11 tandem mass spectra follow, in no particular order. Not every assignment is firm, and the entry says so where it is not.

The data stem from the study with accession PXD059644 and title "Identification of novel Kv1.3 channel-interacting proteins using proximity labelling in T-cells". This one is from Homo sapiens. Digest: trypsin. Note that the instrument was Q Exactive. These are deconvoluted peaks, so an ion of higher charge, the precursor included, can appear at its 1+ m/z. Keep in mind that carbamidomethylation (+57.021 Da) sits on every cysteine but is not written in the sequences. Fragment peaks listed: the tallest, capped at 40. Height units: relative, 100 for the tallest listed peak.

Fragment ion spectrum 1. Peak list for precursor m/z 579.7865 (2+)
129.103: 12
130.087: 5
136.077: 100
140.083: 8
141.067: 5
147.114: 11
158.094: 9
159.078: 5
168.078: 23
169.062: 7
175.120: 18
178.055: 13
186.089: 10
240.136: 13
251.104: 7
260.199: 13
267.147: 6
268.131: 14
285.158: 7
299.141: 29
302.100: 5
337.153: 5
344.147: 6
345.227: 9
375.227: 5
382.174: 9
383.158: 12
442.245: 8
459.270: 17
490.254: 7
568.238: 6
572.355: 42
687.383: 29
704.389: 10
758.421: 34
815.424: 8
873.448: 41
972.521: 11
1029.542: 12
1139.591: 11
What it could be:
  EVDPSWGRGR (fairly high, 90%)
Calculated mass: 1157.5578 Da | Neutral mass: 1157.558 Da
Peak identities: 158.094 -> y1-NH3+ | 175.120 -> y1+ | 344.147 -> b3+ | 815.424 -> y7+ | 1029.542 -> y9+

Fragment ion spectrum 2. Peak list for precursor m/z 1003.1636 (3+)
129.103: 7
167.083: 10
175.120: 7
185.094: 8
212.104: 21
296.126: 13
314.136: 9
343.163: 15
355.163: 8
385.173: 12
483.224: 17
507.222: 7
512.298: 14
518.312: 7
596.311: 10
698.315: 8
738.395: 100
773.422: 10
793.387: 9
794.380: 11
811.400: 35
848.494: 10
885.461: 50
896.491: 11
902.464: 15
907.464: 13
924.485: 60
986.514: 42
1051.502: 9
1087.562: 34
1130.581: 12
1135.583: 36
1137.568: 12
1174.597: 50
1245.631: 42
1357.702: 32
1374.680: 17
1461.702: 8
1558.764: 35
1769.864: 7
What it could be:
  QAGLSSAIAPFSSDSPRPTHPSPQSSNRK (low, 60%)
Neutral mass: 3006.469 Da
Peak identities: 129.103 -> y1-H2O+ | 885.461 -> b18++ | 896.491 -> b10+ | 1130.581 -> b12+ | 1137.568 -> y10+ | 1769.864 -> b18+

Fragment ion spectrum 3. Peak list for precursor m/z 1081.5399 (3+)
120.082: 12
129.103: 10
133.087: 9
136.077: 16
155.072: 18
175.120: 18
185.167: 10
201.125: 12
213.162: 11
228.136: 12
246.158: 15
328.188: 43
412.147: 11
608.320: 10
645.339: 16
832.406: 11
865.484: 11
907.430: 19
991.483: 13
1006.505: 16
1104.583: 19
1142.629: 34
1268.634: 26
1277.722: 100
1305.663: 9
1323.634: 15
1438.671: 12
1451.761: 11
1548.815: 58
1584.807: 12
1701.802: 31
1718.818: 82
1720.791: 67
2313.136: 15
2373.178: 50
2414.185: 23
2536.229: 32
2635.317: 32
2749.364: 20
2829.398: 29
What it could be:
  TAQIGHVYPAAISSFDRPLWAEPCLGETR (fairly high, 90%)
Calculated mass: 3241.5979 Da | Neutral mass: 3241.598 Da
Peak identities: 120.082 -> Imm-F | 136.077 -> Imm-Y | 175.120 -> y1+ | 608.320 -> b6+ | 832.406 -> y7+ | 1268.634 -> y22++ | 1584.807 -> y13+ | 2373.178 -> y21+ | 2536.229 -> y22+ | 2635.317 -> y23+ | 2829.398 -> y25+

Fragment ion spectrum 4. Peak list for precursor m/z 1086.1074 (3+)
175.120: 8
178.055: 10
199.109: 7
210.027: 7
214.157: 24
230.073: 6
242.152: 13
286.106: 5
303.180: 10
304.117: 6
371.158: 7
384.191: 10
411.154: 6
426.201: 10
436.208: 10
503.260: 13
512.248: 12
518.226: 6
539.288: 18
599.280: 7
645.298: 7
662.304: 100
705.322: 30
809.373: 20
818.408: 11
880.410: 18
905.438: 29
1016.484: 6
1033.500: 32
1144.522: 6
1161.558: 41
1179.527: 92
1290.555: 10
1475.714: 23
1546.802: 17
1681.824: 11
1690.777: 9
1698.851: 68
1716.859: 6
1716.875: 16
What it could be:
  TDSFSSM[Oxidation]TSDSDTTSPTGQQPSDAFPEDSSK (low, 60%)
Neutral mass: 3255.300 Da
Peak identities: 286.106 -> b3-H2O+ | 304.117 -> b3+ | 371.158 -> int PSDA | 384.191 -> int PTGQ | 436.208 -> y4+ | 512.248 -> int PTGQQ | 518.226 -> int PSDAF | 662.304 -> y6+ | 809.373 -> y7+ | 880.410 -> y8+ | 1179.527 -> y11+ | 1290.555 -> y12-NH3+ | 1690.777 -> y16+

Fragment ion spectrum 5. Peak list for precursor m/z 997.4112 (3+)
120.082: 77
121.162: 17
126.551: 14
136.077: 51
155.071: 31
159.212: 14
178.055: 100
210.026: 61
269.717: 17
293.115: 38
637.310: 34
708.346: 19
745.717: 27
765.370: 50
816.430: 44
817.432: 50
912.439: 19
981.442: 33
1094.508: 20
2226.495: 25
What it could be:
  EYDECTSDGREDGRLWCATTYDYK (low, 60%)
Neutral mass: 2989.212 Da
Peak identities: 136.077 -> Imm-Y | 293.115 -> b2+

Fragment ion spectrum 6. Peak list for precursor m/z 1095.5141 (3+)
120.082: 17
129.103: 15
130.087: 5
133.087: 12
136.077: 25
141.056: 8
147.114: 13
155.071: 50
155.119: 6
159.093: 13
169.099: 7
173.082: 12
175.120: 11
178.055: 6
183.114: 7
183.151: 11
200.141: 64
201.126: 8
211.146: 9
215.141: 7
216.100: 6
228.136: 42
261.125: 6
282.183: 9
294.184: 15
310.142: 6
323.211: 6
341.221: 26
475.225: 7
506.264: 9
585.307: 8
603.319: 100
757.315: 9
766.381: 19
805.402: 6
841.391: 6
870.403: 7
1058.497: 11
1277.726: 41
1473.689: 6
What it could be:
  NLLPACYQHLM[Oxidation]TNEDSPIIEYYPPDFK (fairly high, 90%)
Calculated mass: 3283.5206 Da | Neutral mass: 3283.520 Da
Peak identities: 120.082 -> Imm-F | 129.103 -> y1-H2O+ | 130.087 -> y1-NH3+ | 136.077 -> Imm-Y | 147.114 -> y1+ | 169.099 -> int PA | 183.151 -> int LP-CO | 200.141 -> a2+ | 211.146 -> int LP | 216.100 -> int TN | 228.136 -> b2+ | 261.125 -> int YP | 282.183 -> int LPA | 294.184 -> y2+ | 310.142 -> int PPD | 323.211 -> b3-H2O+ | 341.221 -> b3+ | 506.264 -> y4+ | 585.307 -> y5-H2O+ | 603.319 -> y5+ | 757.315 -> int PACYQH | 766.381 -> y6+ | 1058.497 -> y8+

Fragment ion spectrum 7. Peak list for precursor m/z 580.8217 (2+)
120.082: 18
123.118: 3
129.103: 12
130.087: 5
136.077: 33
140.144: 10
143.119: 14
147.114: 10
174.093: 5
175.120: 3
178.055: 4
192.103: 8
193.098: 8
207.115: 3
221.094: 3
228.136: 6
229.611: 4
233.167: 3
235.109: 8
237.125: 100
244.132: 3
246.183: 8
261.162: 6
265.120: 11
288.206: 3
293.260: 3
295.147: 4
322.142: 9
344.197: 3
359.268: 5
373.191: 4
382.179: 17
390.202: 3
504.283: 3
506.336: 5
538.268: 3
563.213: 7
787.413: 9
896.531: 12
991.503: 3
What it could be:
  TYGVSFFLVK (high, 99%)
Calculated mass: 1159.6277 Da | Neutral mass: 1159.629 Da
Peak identities: 120.082 -> Imm-F | 129.103 -> y1-H2O+ | 130.087 -> y1-NH3+ | 136.077 -> Imm-Y | 147.114 -> y1+ | 193.098 -> int YG-CO | 207.115 -> int SF-CO | 221.094 -> int YG | 233.167 -> int FL-CO | 235.109 -> int SF | 237.125 -> a2+ | 244.132 -> int GVS | 246.183 -> y2+ | 261.162 -> int FL | 265.120 -> b2+ | 295.147 -> int FF | 322.142 -> b3+ | 359.268 -> y3+ | 382.179 -> int SFF | 506.336 -> y4+ | 896.531 -> y8+

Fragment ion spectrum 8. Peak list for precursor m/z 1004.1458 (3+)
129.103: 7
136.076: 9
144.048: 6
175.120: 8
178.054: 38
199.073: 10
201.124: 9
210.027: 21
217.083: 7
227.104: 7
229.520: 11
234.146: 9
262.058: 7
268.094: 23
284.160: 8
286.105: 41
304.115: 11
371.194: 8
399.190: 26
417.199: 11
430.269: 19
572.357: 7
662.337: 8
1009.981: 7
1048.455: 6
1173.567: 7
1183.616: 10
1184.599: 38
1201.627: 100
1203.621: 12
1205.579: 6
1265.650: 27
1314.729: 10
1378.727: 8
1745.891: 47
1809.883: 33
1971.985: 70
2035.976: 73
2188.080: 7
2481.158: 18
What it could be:
  DTSLLASATDPEPCSSPHRPQM[Oxidation]VSPVSK (fairly high, 90%)
Calculated mass: 3009.4172 Da | Neutral mass: 3009.416 Da
Peak identities: 129.103 -> y1-H2O+ | 199.073 -> b2-H2O+ | 217.083 -> b2+ | 234.146 -> y2+ | 284.160 -> int VSP | 286.105 -> b3-H2O+ | 304.115 -> b3+ | 371.194 -> int SPVS | 399.190 -> b4-H2O+ | 417.199 -> b4+ | 430.269 -> y4+ | 1009.981 -> y18-NH3++ | 1314.729 -> y12-CH4SO+ | 1378.727 -> y12+ | 1745.891 -> y16-CH4SO+ | 1809.883 -> y16+ | 1971.985 -> y18-CH4SO+ | 2035.976 -> y18+ | 2481.158 -> y23+

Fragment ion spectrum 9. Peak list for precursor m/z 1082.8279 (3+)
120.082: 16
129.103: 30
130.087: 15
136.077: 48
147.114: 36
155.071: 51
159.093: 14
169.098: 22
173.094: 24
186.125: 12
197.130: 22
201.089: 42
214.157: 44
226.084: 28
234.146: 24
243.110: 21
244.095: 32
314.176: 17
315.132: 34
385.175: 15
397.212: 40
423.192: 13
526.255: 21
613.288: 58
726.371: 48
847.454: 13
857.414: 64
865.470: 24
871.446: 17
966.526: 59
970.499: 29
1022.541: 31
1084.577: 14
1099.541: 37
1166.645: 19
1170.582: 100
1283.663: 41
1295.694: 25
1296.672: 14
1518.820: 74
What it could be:
  AENETGNM[Oxidation]AIHM[Oxidation]VYQNQIAELMLSEYSK (fairly high, 90%)
Calculated mass: 3245.4679 Da | Neutral mass: 3245.462 Da
Peak identities: 129.103 -> y1-H2O+ | 130.087 -> y1-NH3+ | 136.077 -> Imm-Y | 147.114 -> y1+ | 173.094 -> a2+ | 201.089 -> b2+ | 226.084 -> int EN-H2O | 234.146 -> y2+ | 243.110 -> int QN | 244.095 -> int EN | 314.176 -> int IAE | 315.132 -> b3+ | 397.212 -> y3+ | 526.255 -> y4+ | 613.288 -> y5+ | 726.371 -> y6+ | 857.414 -> y7+ | 970.499 -> y8+ | 1099.541 -> y9+ | 1170.582 -> y10+ | 1283.663 -> y11+

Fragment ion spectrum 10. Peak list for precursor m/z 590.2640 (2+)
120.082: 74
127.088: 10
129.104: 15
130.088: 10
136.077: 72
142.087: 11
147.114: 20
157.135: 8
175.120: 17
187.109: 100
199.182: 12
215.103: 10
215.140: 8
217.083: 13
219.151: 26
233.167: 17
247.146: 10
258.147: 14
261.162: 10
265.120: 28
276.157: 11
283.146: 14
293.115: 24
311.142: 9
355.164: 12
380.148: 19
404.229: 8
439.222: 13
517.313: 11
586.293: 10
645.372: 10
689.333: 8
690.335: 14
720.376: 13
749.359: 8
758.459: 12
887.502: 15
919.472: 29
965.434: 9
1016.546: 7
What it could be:
  DVSEYFYEK (high, 99%)
Calculated mass: 1178.5132 Da | Neutral mass: 1178.513 Da
Peak identities: 120.082 -> Imm-F | 129.104 -> y1-H2O+ | 130.088 -> y1-NH3+ | 136.077 -> Imm-Y | 147.114 -> y1+ | 187.109 -> a2+ | 215.103 -> b2+ | 217.083 -> int SE | 258.147 -> y2-H2O+ | 265.120 -> int EY-CO | 276.157 -> y2+ | 283.146 -> int YF-CO | 293.115 -> int EY | 311.142 -> int YF | 380.148 -> int SEY | 439.222 -> y3+ | 586.293 -> y4+ | 749.359 -> y5+ | 965.434 -> y7+

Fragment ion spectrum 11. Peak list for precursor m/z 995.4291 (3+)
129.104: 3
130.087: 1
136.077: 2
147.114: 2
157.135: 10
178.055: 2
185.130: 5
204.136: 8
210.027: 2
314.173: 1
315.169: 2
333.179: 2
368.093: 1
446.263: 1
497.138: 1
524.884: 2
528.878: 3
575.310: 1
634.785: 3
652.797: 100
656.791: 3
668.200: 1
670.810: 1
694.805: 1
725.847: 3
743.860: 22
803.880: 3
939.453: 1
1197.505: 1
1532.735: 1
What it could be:
  ICMDSPIDCVLLECGHMVTCTKCGK (low, 60%)
Neutral mass: 2983.265 Da
Peak identities: 129.104 -> y1-H2O+ | 130.087 -> y1-NH3+ | 147.114 -> y1+ | 204.136 -> y2+